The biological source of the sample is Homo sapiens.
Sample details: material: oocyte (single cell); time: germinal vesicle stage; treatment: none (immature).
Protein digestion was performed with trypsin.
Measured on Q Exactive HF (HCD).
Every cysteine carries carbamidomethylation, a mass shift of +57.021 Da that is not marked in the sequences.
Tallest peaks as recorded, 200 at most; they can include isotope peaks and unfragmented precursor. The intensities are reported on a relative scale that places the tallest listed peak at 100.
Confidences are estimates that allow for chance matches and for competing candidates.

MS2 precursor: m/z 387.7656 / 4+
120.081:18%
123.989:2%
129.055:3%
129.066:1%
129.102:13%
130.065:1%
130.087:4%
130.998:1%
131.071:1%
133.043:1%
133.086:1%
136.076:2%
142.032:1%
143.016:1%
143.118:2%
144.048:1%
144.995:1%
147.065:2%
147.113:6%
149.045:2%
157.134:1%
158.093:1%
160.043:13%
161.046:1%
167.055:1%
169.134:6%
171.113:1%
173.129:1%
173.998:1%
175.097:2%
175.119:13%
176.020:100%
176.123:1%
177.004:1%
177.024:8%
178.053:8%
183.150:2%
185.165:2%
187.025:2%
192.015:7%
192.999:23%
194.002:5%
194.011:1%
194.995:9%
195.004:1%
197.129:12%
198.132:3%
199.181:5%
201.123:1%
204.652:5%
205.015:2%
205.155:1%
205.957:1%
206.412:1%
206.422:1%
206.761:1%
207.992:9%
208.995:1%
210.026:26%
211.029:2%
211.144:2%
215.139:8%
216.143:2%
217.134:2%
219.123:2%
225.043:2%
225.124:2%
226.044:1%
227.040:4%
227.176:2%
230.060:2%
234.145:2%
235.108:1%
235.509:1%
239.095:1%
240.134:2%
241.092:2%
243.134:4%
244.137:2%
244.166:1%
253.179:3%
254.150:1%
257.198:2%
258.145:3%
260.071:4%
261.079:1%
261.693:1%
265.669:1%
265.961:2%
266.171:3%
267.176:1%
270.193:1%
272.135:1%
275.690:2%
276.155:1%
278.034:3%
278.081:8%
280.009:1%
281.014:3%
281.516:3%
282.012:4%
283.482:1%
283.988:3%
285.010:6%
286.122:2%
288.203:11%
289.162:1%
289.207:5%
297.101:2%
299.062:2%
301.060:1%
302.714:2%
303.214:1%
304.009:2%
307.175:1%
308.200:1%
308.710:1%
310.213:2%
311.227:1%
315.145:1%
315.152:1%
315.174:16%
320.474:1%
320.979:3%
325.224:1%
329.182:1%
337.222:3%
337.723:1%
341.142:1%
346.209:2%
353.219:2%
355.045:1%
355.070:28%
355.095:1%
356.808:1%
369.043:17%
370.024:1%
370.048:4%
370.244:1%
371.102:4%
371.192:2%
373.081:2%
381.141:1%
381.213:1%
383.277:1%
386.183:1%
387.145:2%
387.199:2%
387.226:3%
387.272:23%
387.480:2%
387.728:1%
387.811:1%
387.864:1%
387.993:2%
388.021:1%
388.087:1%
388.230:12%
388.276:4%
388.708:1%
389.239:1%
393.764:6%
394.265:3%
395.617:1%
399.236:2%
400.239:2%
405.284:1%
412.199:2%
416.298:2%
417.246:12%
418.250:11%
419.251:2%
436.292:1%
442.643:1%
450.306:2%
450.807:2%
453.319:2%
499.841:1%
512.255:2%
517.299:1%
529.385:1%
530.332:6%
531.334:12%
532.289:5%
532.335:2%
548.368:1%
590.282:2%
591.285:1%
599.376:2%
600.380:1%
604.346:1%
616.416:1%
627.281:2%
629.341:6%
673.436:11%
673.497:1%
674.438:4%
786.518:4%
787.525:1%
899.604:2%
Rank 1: KKPVPVLLGSLLKR - high, 90%
Modified residues: none | Molecular formula: C73H134N20O16 | Calculated mass: 1547.0287 Da | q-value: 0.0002 | Order not fixed by the main ion series: P3-V4, L12-K13
Peak identities:
- 129.102: b2^2+
- 158.093: y1-NH3
- 175.119: y1
- 176.123: y1 isotope
- 257.198: b2
- 275.690: b5^2+
- 308.710: y5^2+
- 325.224: b6^2+
- 337.222: y6^2+
- 337.723: y6^2+ isotope
- 393.764: y7^2+
- 394.265: y7^2+ isotope
- 416.298: y3
- 436.292: b4-NH3
- 450.306: y8^2+
- 450.807: y8^2+ isotope
- 453.319: b4
- 499.841: y9^2+
- 529.385: y4
- 548.368: y10^2+
- 616.416: y5
- 673.436: y6
- 674.438: y6 isotope
- 786.518: y7
- 787.525: y7 isotope
- 899.604: y8